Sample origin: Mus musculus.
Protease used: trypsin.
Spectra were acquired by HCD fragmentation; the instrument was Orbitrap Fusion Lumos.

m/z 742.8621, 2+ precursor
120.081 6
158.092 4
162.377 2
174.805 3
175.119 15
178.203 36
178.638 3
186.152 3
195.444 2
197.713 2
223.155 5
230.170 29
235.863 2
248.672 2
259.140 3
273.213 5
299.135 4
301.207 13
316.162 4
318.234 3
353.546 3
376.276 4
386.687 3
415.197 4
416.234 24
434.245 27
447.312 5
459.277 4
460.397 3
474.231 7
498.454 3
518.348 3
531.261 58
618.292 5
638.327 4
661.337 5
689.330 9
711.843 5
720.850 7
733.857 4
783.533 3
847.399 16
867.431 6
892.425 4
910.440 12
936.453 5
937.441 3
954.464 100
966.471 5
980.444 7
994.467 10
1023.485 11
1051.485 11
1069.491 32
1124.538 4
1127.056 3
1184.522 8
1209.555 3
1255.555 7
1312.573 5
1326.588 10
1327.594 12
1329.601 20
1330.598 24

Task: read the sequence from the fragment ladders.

Precursor m/z = 742.8621, charge = 2+, neutral mass = 1483.710 Da.

Reading the y ions from the C-terminus, with water plus a proton (19.018) as the start:
y1 175.119: +156.101 = R
y 638.327: +463.208 = an unresolved gap
y 867.431: +229.104 = a gap, perhaps Q + T
y 954.464: +87.033 = S
y 1069.491: +115.027 = tentatively D
y 1184.522: +115.031 = D
Intact peptide (MH+) less the final y ion: 300.19 = A with the terminal +229.16

Beginning at a proton (1.007), read the b ions from the N-terminus:
b1 301.207: +300.200 = A with the terminal +229.16
b2 416.234: +115.027 = D
b3 531.261: +115.027 = tentatively D
b4 618.292: +87.031 = S
b5 689.330: +71.038 = A
b7 847.399: +158.069 = a gap, perhaps A + S, or G + T
b8 994.467: +147.068 = F
b9 1051.485: +57.018 = G
b11 1209.555: +158.070 = a gap, perhaps A + S, or G + T
From the last b ion to the whole peptide (MH+ - H2O): 257.15 = a gap, perhaps R + T

The complement of y 175.119 lies 101.05 from b 1209.555: T

These singly charged ions give only part of the sequence: (tmt)-AD<gap 115.027>SA<gap 158.069>FG<gap 158.070>TR.

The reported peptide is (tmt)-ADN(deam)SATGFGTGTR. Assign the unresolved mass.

115.027: N(deam), 115.027 by calculation
158.069: TG, 158.069 by calculation
158.070: TG, 158.069 by calculation
Its calculated mass is 1483.711 Da, and the precursor gives 1483.710.

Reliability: very high, 99%
Fragment matches: Imm-F 120.081 | y1-NH3 158.092 | y1 175.119 | cleaved tag 230.170 | y2-NH3 259.140 | a1 273.213 | b1 301.207 | y3-NH3 316.162 | b2 416.234 | y5-NH3 474.231 | b3 531.261 | b4 618.292 | y6 638.327 | a5 661.337 | b5 689.330 | prec-H2O(2+) 733.857 | b7 847.399 | y9 867.431 | y10-H2O 936.453 | y10-NH3 937.441 | y10 954.464 | a8 966.471 | b8 994.467 | b9 1051.485 | y11 1069.491 | y12 1184.522 | b11 1209.555